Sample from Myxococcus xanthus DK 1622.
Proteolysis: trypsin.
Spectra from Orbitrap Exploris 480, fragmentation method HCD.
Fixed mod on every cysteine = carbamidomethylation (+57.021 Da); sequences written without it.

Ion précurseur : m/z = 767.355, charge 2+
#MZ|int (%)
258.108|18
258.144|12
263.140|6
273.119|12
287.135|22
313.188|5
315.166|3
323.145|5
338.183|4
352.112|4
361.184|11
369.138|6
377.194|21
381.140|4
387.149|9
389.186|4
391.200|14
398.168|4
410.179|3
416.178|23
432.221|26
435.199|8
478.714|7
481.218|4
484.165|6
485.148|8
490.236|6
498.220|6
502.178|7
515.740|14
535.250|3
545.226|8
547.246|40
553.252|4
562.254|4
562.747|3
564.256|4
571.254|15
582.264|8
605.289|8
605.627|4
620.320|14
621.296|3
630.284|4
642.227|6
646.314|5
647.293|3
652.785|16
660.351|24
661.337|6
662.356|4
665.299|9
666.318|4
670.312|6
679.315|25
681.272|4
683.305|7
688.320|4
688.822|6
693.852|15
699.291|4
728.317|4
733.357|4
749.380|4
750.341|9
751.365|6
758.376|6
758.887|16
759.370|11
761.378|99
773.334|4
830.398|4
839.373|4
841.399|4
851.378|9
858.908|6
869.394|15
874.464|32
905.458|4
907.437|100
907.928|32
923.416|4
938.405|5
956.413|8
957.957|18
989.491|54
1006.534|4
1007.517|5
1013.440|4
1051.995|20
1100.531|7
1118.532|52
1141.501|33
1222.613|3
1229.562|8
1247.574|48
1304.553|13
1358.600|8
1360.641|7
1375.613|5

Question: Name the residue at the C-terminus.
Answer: Arginine, symbol R.

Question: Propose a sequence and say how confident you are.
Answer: SAQEEDITIDAEGR 99%

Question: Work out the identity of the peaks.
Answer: 258.108 = internal AEG, 287.135 = b3, 361.184 = y3, 369.138 = internal QEE-H2O, 387.149 = internal QEE, 398.168 = b4-H2O, 416.178 = b4, 432.221 = y4, 502.178 = internal QEED, 545.226 = b5, 547.246 = y5, 679.315 = y12-H2O^2+, 688.320 = y12^2+, 688.822 = y12^2+ M+1, 761.378 = y7, 773.334 = b7, 874.464 = y8, 989.491 = y9, 1100.531 = y10-H2O, 1118.532 = y10, 1229.562 = y11-H2O, 1247.574 = y11, 1358.600 = y12-NH3

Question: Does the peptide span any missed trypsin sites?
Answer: None were missed.

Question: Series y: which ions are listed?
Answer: y3, y4, y5, y7, y8, y9, y10, y11 and y12.

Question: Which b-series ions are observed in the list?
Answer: b3, b4, b5 and b7.

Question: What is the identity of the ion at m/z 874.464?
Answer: The ion observed at m/z 874.464 is y8. It represents the last 8 residues (ITIDAEGR), charge 1+.